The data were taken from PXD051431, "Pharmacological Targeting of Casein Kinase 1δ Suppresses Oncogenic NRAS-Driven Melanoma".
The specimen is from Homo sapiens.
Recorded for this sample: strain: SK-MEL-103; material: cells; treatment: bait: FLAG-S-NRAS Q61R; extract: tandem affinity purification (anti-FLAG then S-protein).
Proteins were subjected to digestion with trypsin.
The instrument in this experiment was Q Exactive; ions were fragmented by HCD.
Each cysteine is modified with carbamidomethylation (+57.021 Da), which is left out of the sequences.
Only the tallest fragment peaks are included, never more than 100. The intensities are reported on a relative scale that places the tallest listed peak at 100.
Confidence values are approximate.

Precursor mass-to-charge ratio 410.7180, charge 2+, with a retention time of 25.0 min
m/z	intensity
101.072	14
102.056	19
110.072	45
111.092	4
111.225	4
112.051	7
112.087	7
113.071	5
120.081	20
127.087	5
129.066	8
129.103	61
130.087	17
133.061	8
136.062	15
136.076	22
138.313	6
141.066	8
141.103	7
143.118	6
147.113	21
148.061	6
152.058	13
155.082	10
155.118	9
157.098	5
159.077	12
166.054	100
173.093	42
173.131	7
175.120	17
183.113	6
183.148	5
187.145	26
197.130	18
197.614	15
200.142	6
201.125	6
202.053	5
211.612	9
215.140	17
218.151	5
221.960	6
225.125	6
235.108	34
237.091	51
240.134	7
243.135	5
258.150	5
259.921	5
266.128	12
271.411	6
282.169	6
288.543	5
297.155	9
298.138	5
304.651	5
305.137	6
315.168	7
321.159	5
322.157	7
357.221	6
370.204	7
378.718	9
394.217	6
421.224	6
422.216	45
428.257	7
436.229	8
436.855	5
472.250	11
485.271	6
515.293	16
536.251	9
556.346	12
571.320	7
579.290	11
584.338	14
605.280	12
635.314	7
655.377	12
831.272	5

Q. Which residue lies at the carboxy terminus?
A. Methionine, M.

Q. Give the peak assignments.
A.
y1	166.054
y2	237.091
b2	200.142
b3	315.168
b4	428.257
b5	485.271
b5^2	243.135
b6	584.338
b7	655.377
y1-CH4SO	102.056
y2-CH4SO	173.093
b2-NH3	183.113
b3-H2O	297.155
b3-NH3	298.138
a6	556.346
prec-CH4SO^2	378.718

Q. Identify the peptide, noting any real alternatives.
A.
* KADIGVAM[Oxidation] (prob. 99%)